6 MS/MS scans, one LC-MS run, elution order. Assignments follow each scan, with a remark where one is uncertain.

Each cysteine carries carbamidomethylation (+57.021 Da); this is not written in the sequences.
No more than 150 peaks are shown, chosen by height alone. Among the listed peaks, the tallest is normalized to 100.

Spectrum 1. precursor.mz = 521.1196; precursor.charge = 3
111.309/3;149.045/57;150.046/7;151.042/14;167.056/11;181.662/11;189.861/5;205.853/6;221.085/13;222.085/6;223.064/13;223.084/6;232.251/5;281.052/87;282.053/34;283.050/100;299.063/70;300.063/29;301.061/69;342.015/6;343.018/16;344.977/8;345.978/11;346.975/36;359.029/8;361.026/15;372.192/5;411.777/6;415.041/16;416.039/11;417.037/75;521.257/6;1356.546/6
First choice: no reliable match
Neutral mass: 1560.337 Da

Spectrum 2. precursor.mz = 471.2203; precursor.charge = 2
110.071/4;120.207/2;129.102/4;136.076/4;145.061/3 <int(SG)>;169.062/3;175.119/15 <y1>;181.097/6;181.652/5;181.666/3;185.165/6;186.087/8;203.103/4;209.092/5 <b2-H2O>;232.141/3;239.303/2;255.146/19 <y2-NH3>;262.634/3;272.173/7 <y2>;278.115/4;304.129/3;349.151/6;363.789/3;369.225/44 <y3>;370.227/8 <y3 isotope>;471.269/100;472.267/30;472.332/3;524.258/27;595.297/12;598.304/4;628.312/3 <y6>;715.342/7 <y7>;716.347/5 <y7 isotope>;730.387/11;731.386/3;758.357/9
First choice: EPSGSDPPR
Conf.: 90%
Precursor mass error: +1.1 ppm
Neutral mass: 940.426 Da

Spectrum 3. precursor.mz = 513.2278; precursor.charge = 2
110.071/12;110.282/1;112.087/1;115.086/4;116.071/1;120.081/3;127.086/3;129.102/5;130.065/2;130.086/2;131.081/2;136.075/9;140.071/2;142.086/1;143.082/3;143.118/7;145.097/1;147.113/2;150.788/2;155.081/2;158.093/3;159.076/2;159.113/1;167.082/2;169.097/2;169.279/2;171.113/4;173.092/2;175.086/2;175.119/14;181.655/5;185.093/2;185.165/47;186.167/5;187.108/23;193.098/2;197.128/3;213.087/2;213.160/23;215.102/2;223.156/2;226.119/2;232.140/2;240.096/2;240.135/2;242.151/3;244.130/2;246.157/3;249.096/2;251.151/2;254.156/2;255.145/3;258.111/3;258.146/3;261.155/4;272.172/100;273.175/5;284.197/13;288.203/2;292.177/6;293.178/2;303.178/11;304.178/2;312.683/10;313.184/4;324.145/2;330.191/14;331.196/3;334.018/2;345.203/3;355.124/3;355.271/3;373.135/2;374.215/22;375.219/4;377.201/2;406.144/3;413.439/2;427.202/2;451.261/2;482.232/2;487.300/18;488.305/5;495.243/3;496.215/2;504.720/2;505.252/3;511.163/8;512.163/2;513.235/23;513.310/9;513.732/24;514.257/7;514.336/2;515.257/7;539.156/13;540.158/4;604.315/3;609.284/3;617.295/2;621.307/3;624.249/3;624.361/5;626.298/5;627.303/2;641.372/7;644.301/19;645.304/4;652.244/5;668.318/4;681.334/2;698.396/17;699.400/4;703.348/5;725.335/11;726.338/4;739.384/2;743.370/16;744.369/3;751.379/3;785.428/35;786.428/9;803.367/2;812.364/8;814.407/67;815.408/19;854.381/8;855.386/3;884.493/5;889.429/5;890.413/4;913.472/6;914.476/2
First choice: no reliable match
Neutral mass: 1024.441 Da
Part of the spectrum fits: AAVSGGAPLGAR (2+, m/z 513.79): b2 143.082, y1 175.119, b3 242.151, y2 246.157, y3 303.178, y5 513.310, y7 641.372, y8 698.396, y9 785.428, y10 884.493

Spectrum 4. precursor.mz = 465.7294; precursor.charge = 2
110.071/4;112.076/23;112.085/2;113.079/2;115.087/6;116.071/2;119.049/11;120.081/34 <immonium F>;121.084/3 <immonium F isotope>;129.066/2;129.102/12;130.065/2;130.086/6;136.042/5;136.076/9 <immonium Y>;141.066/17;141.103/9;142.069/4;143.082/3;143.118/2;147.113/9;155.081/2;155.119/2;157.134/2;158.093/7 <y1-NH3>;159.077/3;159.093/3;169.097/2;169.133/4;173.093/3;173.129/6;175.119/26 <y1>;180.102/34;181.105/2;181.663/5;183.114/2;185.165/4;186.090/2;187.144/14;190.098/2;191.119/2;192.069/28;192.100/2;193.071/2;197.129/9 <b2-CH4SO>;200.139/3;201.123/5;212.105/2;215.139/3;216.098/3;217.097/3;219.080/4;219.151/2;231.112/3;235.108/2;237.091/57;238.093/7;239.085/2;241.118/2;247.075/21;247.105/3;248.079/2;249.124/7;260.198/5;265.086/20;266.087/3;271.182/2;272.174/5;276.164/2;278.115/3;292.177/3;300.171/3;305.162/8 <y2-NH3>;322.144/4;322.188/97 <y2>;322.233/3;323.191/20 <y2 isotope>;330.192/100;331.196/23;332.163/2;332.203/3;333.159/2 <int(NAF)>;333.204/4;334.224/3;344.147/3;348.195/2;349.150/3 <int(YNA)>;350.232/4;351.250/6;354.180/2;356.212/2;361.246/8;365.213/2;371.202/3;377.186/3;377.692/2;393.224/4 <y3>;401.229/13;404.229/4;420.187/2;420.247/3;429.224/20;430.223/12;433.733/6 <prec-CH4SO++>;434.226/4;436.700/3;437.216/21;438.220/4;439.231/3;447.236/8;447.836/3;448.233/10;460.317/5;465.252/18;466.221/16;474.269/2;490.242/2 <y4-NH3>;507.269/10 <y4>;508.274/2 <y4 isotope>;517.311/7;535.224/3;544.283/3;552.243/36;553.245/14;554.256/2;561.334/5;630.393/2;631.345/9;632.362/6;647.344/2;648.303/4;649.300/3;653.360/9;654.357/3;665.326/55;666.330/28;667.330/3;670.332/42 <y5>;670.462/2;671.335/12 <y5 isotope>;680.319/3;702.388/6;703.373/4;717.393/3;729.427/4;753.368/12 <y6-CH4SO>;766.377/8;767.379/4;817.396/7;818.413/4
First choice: LM(ox)YNAFR
Conf.: 85%
Precursor mass error: +1.4 ppm
Neutral mass: 929.444 Da

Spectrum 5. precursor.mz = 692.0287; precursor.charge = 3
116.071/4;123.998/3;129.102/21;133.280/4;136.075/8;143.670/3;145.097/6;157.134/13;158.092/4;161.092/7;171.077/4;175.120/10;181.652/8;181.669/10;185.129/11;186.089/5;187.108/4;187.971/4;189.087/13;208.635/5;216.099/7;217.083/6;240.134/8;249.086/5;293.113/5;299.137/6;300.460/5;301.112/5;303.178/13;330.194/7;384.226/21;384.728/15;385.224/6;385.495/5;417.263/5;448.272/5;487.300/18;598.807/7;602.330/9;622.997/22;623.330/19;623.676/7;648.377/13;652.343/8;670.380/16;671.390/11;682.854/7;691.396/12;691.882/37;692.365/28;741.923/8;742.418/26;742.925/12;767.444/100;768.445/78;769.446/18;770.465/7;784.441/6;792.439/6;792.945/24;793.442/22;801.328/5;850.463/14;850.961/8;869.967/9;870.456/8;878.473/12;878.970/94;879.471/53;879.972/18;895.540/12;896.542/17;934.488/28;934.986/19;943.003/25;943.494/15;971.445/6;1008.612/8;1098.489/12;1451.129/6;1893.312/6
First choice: unidentified
Neutral mass: 2073.064 Da

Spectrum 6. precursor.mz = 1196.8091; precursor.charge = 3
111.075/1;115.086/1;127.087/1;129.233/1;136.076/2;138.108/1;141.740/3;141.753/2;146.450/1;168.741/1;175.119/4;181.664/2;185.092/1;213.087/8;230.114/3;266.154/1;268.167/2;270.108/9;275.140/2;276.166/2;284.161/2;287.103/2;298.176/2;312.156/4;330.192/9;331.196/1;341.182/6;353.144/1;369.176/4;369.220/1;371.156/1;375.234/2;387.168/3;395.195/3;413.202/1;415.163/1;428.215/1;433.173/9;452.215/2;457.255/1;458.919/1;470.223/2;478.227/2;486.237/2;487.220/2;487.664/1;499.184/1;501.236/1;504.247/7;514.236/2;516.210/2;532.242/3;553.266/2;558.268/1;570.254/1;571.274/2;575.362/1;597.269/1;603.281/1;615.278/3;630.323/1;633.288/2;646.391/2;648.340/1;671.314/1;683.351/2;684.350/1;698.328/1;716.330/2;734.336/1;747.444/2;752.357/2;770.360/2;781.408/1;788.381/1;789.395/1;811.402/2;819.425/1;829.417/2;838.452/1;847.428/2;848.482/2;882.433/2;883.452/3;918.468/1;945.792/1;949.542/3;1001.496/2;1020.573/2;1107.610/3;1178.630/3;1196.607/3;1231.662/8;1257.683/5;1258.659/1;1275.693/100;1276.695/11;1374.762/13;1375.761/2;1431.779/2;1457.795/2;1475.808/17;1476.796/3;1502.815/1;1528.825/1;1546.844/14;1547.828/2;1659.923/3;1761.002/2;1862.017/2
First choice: unidentified
Neutral mass: 3587.405 Da

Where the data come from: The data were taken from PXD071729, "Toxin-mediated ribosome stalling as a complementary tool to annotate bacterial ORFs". Biological source: Mycobacterium tuberculosis H37Rv. The study uses induction of the ribosome-stalling toxin VapC4 in Mycobacterium tuberculosis to find newly synthesized proteins and help annotate open reading frames. A vapC4 expression plasmid was induced (or not) with anhydrotetracycline in a parental strain and a vapBC4 deletion strain, and nascent proteins were labelled and enriched. Proteins were cut into peptides with trypsin. The spectra were recorded on Orbitrap Eclipse.